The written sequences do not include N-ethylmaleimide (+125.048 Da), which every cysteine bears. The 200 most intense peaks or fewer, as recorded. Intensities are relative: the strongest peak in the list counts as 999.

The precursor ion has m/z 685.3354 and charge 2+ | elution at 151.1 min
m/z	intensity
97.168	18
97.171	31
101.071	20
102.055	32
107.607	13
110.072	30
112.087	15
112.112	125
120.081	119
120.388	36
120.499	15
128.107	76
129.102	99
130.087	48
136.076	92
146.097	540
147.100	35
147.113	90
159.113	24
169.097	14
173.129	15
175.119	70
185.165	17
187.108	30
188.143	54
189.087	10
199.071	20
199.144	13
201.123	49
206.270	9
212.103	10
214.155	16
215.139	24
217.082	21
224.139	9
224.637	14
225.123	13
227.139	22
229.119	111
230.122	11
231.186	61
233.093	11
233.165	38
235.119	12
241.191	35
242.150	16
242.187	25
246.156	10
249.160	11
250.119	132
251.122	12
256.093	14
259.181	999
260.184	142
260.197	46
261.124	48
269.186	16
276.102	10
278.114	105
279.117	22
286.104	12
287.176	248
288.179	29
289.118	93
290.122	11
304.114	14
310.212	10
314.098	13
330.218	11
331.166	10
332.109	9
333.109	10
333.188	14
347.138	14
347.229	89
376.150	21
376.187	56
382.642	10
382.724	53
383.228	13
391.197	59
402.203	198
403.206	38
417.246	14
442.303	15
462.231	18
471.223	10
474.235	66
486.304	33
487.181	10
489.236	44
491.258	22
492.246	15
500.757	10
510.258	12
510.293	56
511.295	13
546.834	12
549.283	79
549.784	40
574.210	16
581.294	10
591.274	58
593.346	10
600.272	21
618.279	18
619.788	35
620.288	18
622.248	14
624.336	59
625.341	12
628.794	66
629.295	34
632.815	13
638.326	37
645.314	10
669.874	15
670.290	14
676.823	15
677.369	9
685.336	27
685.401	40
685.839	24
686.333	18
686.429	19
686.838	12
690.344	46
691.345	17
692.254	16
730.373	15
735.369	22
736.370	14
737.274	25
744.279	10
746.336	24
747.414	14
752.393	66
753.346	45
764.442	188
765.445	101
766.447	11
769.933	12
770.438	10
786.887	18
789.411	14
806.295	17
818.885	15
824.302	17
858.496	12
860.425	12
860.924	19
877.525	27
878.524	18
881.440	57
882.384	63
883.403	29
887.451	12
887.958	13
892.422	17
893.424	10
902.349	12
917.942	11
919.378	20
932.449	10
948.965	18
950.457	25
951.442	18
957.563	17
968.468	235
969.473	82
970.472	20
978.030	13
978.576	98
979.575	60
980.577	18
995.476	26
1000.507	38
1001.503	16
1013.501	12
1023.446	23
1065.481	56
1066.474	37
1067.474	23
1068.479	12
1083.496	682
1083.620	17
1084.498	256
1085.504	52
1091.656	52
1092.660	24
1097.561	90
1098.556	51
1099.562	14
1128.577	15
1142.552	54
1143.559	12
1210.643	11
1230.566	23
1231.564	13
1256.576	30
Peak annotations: 147.11 = y1+ +K; 260.20 = y2+ +I; 347.23 = y3+ +S; 510.29 = y4+ +Y; 624.34 = y5+ +N; 752.39 = y6+ +Q; 881.44 = y7+ +E; 968.47 = y8+ +S; 1083.50 = y9+ +D; 1230.57 = y10+ +F; 287.18 = b2+ +(+26)-IF; 402.20 = b3+ +D; 489.24 = b4+ +S; 618.28 = b5+ +E; 746.34 = b6+ +Q; 1023.45 = b8+ +NY; 129.10 = y1-H2O+; 130.09 = y1-NH3+; 242.19 = y2-H2O+; 735.37 = y6-NH3+; 950.46 = y8-H2O+; 951.44 = y8-NH3+; 1065.48 = y9-H2O+; 471.22 = b4-H2O+; 600.27 = b5-H2O+; 112.11 = a1+; 259.18 = a2+; 676.82 = p-NH3++; 685.34 = p++; 173.13 = internal SI-CO; 189.09 = internal SE-CO; 199.07 = internal SE-H2O; 201.12 = internal SI; 217.08 = internal SE; 250.12 = internal NY-CO; 278.11 = internal NY; 314.10 = internal DSE-H2O; 332.11 = internal DSE; 101.07 = Imm-Q; 102.06 = Imm-E; 120.08 = Imm-F; 136.08 = Imm-Y; 251.12 = internal NY-CO isotope; 260.18 = a2+ isotope; 279.12 = internal NY isotope; 288.18 = b2+ isotope; 403.21 = b3+ isotope; 511.30 = y4+ isotope; 625.34 = y5+ isotope; 685.84 = p++ isotope; 736.37 = y6-NH3+ isotope; 969.47 = y8+ isotope; 970.47 = y8+ 2nd isotope; 1084.50 = y9+ isotope; 1085.50 = y9+ 2nd isotope; 1231.56 = y10+ isotope
Best candidate: (+26)-IFDSEQNYSIK
Estimated confidence: more likely than not, 70%
Neutral mass: 1368.656 Da

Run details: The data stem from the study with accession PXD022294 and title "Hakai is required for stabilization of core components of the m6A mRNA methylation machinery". Species sampled: Drosophila melanogaster. Conditions of this sample: strain: S2R+; material: cells; genotype: control knockdown (lacZ dsRNA). The sample was digested using trypsin. Acquisition: HCD on Q Exactive Plus.